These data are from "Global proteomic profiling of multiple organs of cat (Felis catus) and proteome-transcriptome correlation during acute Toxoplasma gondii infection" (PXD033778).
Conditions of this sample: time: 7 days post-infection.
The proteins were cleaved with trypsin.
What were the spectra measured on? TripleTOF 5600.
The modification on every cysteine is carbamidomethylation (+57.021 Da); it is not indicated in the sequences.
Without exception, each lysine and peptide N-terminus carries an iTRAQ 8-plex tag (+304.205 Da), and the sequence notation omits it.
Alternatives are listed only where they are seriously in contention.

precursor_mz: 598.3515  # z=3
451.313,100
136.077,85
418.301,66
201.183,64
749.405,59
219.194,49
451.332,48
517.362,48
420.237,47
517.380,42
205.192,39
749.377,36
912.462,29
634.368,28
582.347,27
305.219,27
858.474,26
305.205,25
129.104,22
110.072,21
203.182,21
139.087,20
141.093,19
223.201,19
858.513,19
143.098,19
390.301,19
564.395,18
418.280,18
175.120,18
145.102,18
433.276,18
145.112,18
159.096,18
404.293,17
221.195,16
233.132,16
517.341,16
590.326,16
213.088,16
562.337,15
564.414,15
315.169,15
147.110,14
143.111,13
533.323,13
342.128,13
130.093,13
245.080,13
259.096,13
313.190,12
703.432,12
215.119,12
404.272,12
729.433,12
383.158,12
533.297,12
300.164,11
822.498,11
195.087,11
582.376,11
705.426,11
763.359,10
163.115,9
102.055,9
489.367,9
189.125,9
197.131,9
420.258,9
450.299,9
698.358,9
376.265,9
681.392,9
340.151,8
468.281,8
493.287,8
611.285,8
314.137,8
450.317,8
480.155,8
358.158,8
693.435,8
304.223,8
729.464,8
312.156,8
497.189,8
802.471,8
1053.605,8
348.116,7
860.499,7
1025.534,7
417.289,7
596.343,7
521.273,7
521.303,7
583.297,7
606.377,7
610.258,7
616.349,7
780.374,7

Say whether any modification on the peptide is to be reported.
Modifications to report: none.

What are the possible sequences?
IVPDEIEEIK (high)

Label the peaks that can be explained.
102.055: immonium E
390.301: a(1)
418.301: b(1)
451.313: y(1)
468.281: y(5)++
489.367: a(2)
517.362: b(2)
564.395: y(2)
590.326: y(7)++
693.435: y(3)
729.433: b(4)
822.498: y(4)
858.474: b(5)

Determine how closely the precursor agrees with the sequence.
The theoretical m/z is 598.3554, which gives an error of -6.5 ppm.

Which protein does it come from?
MoaB/Mog domain-containing protein (GPHN, A0ABI8A6I7), residues 58 to 67.